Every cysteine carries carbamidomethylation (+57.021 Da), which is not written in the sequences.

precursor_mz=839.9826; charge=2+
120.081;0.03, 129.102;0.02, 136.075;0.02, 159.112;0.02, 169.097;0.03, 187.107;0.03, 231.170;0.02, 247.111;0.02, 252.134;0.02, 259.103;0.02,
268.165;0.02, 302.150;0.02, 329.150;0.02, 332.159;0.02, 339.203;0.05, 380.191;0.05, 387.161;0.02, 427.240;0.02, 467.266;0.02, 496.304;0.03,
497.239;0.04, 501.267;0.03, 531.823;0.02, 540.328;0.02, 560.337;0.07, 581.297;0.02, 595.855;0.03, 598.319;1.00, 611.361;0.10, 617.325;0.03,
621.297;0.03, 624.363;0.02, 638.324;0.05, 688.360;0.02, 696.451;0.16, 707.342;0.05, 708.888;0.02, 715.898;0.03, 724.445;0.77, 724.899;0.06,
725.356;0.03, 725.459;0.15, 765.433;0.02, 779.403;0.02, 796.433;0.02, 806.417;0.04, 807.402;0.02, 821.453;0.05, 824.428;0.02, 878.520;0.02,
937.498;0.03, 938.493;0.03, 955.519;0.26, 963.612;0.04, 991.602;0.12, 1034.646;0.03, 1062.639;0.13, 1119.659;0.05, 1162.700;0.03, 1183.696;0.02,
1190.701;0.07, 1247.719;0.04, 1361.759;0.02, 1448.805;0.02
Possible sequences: {"AAAGRIAIPGLAGAGNSVL": 0.99}
Molecular formula: C73H127N23O22
Monoisotopic mass: 1677.9526 Da
Matched intensity: 57%
Measured neutral mass: 1677.951 Da
Cleavage: one end was not made by the enzyme
Explained peaks:
| m/z | ion |
|---|---|
| 159.112 | int(SV-28) |
| 169.097 | int(SV-18) |
| 187.107 | int(SV) |
| 231.170 | y2 |
| 259.103 | int(GNS) |
| 268.165 | int(IPG) |
| 339.203 | int(AIPG) |
| 427.240 | b5 |
| 496.304 | b11^2+ |
| 531.823 | b12^2+ |
| 540.328 | b6 |
| 560.337 | b13^2+ |
| 595.855 | b14^2+ |
| 611.361 | b7 |
| 617.325 | y7 |
| 624.363 | b15^2+ |
| 688.360 | y8 |
| 696.451 | a8 |
| 715.898 | b17-18^2+ |
| 724.445 | b8 |
| 724.899 | b17^2+ |
| 765.433 | b18-18^2+ |
| 878.520 | b10 |
| 937.498 | y11-18 |
| 938.493 | y11-17 |
| 955.519 | y11 |
| 963.612 | a11 |
| 991.602 | b11 |
| 1034.646 | a12 |
| 1062.639 | b12 |
| 1119.659 | b13 |
| 1162.700 | a14 |
| 1190.701 | b14 |
| 1247.719 | b15 |
| 1361.759 | b16 |
| 1448.805 | b17 |

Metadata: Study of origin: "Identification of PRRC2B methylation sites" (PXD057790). Biological source: Homo sapiens. The sample: strain: HEK 293T; extract: chymotrypsin digest. The proteins underwent chymotrypsin digestion. Setup: Q Exactive, HCD.